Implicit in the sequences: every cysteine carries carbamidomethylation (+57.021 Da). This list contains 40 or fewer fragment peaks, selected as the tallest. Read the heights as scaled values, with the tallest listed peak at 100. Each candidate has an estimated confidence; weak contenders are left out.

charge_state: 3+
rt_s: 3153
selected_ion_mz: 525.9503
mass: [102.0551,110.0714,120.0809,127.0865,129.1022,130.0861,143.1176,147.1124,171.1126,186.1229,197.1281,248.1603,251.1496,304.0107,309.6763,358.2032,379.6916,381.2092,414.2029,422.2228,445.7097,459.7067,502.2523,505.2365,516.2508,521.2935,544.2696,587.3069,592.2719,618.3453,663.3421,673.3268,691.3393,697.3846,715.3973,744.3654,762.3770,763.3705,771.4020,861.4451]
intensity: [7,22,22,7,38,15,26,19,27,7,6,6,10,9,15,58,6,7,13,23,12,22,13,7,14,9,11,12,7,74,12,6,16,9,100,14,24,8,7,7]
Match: VAFGGKDSVPPVSSTK (0.99)
PTMs: none
Molecular formula: C70H114N18O23
Precursor mass error: -0.9 ppm
Intensity explained: 68%
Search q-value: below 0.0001
Species: Helicobacter cinaedi
Fragment assignments: 715.40 is y7 | 618.35 is y6 | 358.20 is y7^2+ | 129.10 is y1-18 | 171.11 is b2 | 143.12 is a2 | 762.38 is b8 | 422.22 is y4 | 120.08 is immonium F | 147.11 is y1 | 309.68 is y6^2+ | 130.09 is y1-17 | 744.37 is b8-18 | 697.38 is y7-18 | 521.29 is y5 | 861.45 is b9 | 186.12 is GK internal | 197.13 is VP internal | 248.16 is y2

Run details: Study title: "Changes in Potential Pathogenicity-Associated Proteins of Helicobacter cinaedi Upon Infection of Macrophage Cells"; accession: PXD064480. The sample was sourced from Helicobacter cinaedi CCUG 18818 = ATCC BAA-847. Experimental condition: strain: ATCC BAA-847. The sample was digested using trypsin. Which instrument? Q Exactive HF.